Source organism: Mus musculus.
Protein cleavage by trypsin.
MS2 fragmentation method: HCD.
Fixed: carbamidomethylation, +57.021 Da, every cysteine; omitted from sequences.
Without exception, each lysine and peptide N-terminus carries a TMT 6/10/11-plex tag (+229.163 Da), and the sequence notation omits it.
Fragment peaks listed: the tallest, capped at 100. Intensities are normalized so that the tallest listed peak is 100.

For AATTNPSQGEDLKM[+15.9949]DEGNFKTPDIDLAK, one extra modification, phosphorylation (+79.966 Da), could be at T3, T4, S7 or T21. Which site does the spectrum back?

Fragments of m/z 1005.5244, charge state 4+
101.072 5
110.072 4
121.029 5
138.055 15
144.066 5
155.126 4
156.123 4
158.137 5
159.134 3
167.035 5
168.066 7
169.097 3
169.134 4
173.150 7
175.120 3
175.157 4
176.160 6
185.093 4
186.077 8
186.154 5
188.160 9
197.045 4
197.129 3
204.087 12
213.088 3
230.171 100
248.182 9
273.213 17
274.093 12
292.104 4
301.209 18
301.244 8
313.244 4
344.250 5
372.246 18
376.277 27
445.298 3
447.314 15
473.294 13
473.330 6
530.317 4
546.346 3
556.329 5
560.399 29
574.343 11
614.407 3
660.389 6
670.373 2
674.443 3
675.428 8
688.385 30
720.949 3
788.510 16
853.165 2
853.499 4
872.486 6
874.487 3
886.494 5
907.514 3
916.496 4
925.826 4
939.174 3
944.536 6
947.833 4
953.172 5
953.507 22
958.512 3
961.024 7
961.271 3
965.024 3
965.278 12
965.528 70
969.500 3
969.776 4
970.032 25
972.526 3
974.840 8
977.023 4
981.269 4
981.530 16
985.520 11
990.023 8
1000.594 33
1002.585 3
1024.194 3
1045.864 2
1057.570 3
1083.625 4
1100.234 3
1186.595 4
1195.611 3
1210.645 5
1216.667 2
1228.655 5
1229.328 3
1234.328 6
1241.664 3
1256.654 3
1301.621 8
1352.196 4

The location is T21: AATTNPSQGEDLKM[+15.9949]DEGNFKT[+79.9663]PDIDLAK. The ions b10 at 1186.595 and b11 at 1301.621 fit T21 and not S7. Judged by b4 at 574.343, b5 at 688.385 and b11 at 1301.621, the fit is to T21 and not to T4. Ion evidence (b3 at 473.294, b4 at 574.343 and b5 at 688.385) fits T21, not T3.

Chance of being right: 0.99
Peak assignments:
immonium Q	101.072
tag ion	230.171
a1	273.213
b1	301.209
a2	344.250
b2	372.246
y1	376.277
a3	445.298
y2	447.314
b3	473.294
a4	546.346
b4-H2O	556.329
y3	560.399
b4	574.343
a5	660.389
b5-H2O	670.373
y4	675.428
b5	688.385
y9-H3PO4 2+	720.949
y5	788.510
b13 2+	886.494
y13-H3PO4 2+	944.536
y7	1000.594
y8-H3PO4	1083.625
b10	1186.595
b11	1301.621